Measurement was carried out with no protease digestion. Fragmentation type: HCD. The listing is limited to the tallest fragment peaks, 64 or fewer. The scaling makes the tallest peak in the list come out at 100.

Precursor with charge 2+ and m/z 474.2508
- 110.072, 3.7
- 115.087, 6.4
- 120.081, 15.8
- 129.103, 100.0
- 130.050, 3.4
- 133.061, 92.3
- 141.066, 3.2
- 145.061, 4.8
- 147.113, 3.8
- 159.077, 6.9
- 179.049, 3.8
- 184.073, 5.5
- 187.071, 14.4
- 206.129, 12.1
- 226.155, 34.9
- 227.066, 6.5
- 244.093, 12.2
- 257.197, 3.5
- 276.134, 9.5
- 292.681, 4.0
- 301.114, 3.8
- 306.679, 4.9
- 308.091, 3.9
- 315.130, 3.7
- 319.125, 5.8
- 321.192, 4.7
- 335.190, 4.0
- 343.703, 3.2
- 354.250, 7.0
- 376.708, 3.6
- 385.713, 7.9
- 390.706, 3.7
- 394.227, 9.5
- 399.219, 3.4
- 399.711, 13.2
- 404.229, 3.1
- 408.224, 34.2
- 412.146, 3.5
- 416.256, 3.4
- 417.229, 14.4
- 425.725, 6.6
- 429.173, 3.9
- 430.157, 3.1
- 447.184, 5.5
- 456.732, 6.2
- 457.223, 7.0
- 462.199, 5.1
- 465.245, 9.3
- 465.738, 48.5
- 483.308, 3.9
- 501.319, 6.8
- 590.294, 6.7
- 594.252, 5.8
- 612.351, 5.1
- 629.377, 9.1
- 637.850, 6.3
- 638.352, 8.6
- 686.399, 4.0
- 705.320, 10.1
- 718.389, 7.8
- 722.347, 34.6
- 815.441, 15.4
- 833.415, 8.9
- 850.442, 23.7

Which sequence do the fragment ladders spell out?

Precursor m/z 474.2508 at 2+ works out to 946.487 Da neutral mass.

Reading from the C-terminal end, the y series starts at water plus a proton (19.018):
y1 133.061: +114.043 = N
y(n) 319.125: +186.064 = maybe W, or A + D, or E + G; order not shown
y(n) 447.184: +128.059 = Q
y(n) 594.252: +147.068 = F
y(n) 722.347: +128.095 = K
y(n) 850.442: +128.095 = K
From: last y ion; to: whole peptide (MH+); difference: 97.05 = P

b ions, from the N-terminus, starting at a proton (1.007):
b2 226.155: +225.148 = maybe K + P; order not shown
b3 354.250: +128.095 = K
b4 501.319: +147.069 = F
b5 629.377: +128.058 = Q
b6 686.399: +57.022 = G
b7 815.441: +129.042 = E
Subtract the last b ion from the whole peptide (MH+, less water): 114.04 = N

The matching sequence is PKKFQGEN, which has a calculated mass of 946.487 Da.

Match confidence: very high, 99%
Assignments: y1 = 133.061 | parent-NH3^2 = 465.738 | b2 = 226.155 | y6 = 722.347 | b7^2 = 408.224 | y7 = 850.442 | imm F = 120.081 | b7 = 815.441 | int(GE) = 187.071 | b7-NH3^2 = 399.711 | y2-H2O = 244.093 | y6-NH3 = 705.320 | int(FQ) = 276.134 | parent-H2O^2 = 465.245 | b5 = 629.377 | y7-NH3 = 833.415 | b3 = 354.250 | int(GE-CO) = 159.077 | b4 = 501.319 | y7^2 = 425.725 | y3 = 319.125 | y5 = 594.252 | y4 = 447.184 | int(FQGE) = 462.199 | b5-NH3 = 612.351 | b5-NH3^2 = 306.679 | b6-NH3^2 = 335.190 | b6 = 686.399 | b4-H2O = 483.308 | y4-H2O = 429.173 | y3-H2O = 301.114 | int(QGE) = 315.130 | int(KK) = 257.197 | b7-H2O^2 = 399.219 | b6^2 = 343.703 | int(KFQ) = 404.229 | y4-NH3 = 430.157